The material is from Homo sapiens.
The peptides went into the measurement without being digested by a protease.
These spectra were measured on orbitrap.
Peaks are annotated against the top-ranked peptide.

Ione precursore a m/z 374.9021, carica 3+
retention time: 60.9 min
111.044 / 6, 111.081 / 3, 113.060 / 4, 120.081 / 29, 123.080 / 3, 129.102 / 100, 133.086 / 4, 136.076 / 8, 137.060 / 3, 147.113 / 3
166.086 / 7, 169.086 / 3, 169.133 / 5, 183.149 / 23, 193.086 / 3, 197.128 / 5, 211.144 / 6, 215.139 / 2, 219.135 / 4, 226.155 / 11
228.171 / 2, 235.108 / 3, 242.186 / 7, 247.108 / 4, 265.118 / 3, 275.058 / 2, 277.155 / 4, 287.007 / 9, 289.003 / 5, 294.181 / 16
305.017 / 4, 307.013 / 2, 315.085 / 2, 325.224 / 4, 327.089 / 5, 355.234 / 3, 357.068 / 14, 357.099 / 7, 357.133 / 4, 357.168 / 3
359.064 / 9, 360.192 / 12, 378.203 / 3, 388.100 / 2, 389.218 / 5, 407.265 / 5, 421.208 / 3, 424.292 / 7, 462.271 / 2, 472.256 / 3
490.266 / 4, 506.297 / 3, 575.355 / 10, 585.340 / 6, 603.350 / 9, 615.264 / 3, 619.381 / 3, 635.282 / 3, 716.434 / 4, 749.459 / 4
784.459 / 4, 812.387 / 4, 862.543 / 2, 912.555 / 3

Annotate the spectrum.
y1 = 166.086 | y2 = 294.181 | y3 = 407.265 | y6 = 784.459 | y7 = 912.555 | b2 = 211.144 | b5 = 603.350 | b6 = 716.434 | y2-NH3 = 277.155 | b5-H2O = 585.340 | a2 = 183.149 | a5 = 575.355 | YTI-H2O internal = 360.192 | YTI internal = 378.203 | PKY internal = 389.218 | PKYT internal = 490.266 | KYTI internal = 506.297 | Imm-F = 120.081 | Imm-Y = 136.076

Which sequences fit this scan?
LPKYTIIKF - 99%